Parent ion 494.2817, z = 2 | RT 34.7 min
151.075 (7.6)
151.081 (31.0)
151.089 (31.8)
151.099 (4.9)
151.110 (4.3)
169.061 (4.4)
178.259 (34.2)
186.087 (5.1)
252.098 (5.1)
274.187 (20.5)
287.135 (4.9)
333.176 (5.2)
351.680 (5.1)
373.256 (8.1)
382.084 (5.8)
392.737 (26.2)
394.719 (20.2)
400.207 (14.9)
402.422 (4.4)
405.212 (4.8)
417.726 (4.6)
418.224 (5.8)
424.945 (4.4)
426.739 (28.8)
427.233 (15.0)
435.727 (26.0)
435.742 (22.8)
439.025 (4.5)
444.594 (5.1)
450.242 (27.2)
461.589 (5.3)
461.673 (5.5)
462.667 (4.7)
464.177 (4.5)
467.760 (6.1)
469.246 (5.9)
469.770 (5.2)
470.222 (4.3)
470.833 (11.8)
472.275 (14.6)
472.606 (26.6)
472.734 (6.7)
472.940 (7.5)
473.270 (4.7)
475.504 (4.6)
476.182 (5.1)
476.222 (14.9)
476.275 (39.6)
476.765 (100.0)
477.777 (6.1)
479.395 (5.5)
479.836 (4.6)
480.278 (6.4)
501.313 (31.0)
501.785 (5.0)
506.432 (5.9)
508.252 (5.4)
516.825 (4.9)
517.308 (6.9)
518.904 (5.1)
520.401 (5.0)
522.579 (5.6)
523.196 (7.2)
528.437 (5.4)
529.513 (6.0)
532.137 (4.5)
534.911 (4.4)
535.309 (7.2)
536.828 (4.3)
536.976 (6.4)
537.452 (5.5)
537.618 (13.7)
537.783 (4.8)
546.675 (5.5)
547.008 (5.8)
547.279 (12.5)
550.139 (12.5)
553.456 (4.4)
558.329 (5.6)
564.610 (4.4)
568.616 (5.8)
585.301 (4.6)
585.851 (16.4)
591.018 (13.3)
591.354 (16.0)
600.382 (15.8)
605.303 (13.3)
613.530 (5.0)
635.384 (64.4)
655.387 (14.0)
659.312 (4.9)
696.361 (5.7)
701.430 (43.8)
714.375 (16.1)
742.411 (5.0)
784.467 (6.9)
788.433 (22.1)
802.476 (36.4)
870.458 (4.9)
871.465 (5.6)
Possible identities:
1) GQTTVQVRV - 99%
Calculated mass: 986.5509 Da; Mass error: -2.1 ppm; Explained intensity: 24%; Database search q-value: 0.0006; Protein match: RNA-binding E3 ubiquitin-protein ligase MEX3C (MEX3C, Q5U5Q3); Precursor neutral mass: 986.549 Da
Ions assigned:
701.43	y6+
802.48	y7+
501.31	y4+
426.74	b8-H2O++
392.74	y7-H2O++
435.74	b8++
274.19	y2+
714.38	b7+
600.38	y5+
427.23	b8-NH3++
373.26	y3+
784.47	y7-H2O+
696.36	b7-H2O+
186.09	b2+
287.14	b3+
169.06	b2-NH3+
470.22	b5-NH3+

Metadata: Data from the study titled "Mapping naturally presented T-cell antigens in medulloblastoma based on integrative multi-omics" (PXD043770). The sample was prepared from Homo sapiens. The sample: material: brain tumor tissue; clinical group: medulloblastoma; extract: HLA class I immunoprecipitation (W6/32). The experiment did not involve protease digestion of the sample. Fragmentation: CID; instrument: Orbitrap Fusion Lumos.